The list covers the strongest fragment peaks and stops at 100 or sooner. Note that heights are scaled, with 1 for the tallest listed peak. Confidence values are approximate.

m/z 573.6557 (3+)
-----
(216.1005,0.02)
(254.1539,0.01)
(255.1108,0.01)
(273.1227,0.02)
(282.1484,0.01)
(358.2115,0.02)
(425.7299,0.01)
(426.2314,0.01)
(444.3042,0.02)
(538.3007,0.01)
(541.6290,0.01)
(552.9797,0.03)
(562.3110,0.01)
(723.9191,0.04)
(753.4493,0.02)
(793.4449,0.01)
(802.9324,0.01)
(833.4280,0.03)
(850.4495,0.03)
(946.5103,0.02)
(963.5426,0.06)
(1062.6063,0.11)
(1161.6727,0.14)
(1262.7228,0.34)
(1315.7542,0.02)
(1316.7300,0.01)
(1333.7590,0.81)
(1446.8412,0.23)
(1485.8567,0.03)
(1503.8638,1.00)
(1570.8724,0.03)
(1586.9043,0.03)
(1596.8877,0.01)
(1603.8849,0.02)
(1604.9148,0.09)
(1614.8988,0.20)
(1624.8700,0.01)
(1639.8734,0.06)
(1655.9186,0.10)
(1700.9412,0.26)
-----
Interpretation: NTGIATVVLGAYDLRR
Confidence: 99%
Modified residues: none | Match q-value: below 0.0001 | Protein: Azurocidin (AZU1, A0AAA9RU90) | Observed mass: 1717.945 Da | Order taken from the database: G10-D13, L14-R16
Ions assigned:
216.1005: b2
255.1108: b3-H2O
273.1227: b3
425.7299: y7++
426.2314: y7++ iso1
444.3042: y3
723.9191: y13++
833.4280: y7-NH3
850.4495: y7
946.5103: y8-NH3
963.5426: y8
1062.6063: y9
1161.6727: y10
1262.7228: y11
1315.7542: y12-H2O
1316.7300: y12-NH3
1333.7590: y12
1446.8412: y13
1485.8567: y14-H2O
1503.8638: y14
1586.9043: y15-H2O
1604.9148: y15

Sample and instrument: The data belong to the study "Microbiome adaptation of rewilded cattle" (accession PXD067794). Sample source (organism): Bos taurus. The study examines the gut microbiome of a herd of rewilded cattle foraging on forest plants, grasses and seaweeds, using metagenomics, metaproteomics and plant DNA sequencing. Faecal samples from one collection period were analysed by metaproteomics to see which forages are digested and how microbial functions look. Experimental condition: material: feces; setting: rewilded free-ranging herd, forest and coastal foraging; extract: microbial cell protein, in-gel tryptic digest. The digest was prepared with trypsin. Mass spectrometer used: timsTOF Pro.